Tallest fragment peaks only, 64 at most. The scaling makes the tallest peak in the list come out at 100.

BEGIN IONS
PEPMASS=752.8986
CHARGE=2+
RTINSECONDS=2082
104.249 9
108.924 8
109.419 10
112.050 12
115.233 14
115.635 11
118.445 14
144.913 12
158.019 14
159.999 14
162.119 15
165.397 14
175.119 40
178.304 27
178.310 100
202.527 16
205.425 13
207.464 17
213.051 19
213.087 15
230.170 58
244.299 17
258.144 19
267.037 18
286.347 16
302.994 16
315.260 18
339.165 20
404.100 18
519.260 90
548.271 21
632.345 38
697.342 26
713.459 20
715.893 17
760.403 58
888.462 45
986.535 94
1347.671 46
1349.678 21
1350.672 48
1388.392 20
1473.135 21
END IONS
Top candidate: [TMT6plex]-SSDLQQVGGASAR, probability 75%; or other, probability 25%
Neutral mass: 1503.783 Da
Ion assignments: {"175.119": "y1", "230.170": "cleaved tag", "519.260": "b3", "632.345": "b4", "760.403": "b5", "888.462": "b6", "986.535": "y10"}

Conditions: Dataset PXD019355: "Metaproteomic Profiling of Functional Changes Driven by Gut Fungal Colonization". The sample originates from Mus musculus. Experimental condition: material: jejunal tissue. The proteins were cleaved with trypsin. Tandem mass spectra were obtained on Orbitrap Fusion Lumos by means of HCD fragmentation.